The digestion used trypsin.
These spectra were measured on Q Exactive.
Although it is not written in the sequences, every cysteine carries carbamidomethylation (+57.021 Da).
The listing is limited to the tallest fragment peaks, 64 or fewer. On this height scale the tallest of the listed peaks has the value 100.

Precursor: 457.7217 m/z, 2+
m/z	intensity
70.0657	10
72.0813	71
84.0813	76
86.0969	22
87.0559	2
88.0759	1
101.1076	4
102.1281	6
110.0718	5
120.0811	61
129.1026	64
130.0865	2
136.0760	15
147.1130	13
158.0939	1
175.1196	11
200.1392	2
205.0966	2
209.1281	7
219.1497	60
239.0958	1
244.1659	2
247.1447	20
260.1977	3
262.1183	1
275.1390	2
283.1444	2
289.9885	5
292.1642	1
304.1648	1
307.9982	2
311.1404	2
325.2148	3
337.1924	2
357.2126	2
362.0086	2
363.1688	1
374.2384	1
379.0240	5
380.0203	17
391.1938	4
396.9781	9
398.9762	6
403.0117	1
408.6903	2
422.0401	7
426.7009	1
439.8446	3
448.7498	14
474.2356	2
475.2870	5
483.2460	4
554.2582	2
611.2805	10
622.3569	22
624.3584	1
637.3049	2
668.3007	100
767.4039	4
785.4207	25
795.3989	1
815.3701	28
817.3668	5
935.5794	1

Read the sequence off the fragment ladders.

With m/z 457.7217 and charge 2+, the precursor has a neutral mass of 913.429 Da.

y series (read from the C-terminus; start 19.018, water plus a proton):
y1 175.1196: +156.1018 = R
y3 391.1938: +216.0742 = a gap, perhaps D + T, or E + S
y4 554.2582: +163.0644 = Y
y(n) 668.3007: +114.0425 = tentatively N, or G + G
y(n) 815.3701: +147.0694 = F
From: last y ion; to: whole peptide (MH+); difference: 99.07 = V

b ions read from the N-terminal end; the starting point is a proton (1.007):
b2 247.1447: +246.1374 = a gap, perhaps F + V
b3 304.1648: +57.0201 = G
b(n) 611.2805: +307.1157 = a gap, perhaps C(+57.02) + F
Spacing between the final b ion and MH+ minus water: 285.15 = a gap, perhaps E + R, or V + W

b 304.1648 plus y 554.2582 differs from the neutral mass plus two protons by 57.02 = G
b 611.2805 plus y 391.1938 differs from the neutral mass plus two protons by 87.03 = S
b 611.2805 plus y 175.1196 differs from the neutral mass plus two protons by 129.04 = E

matched_peptide = VFGGYSER; calculated_mass = 913.429 Da.

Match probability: 99%
Matched peaks: y6 (668.3007), Imm-V (72.0813), Imm-F (120.0811), a2 (219.1497), y7 (815.3701), b2 (247.1447), Imm-Y (136.0760), y1 (175.1196), b6 (611.2805), y3 (391.1938), internal-FG (205.0966), y4 (554.2582), internal-FGG (262.1183), b3 (304.1648), y1-NH3 (158.0939)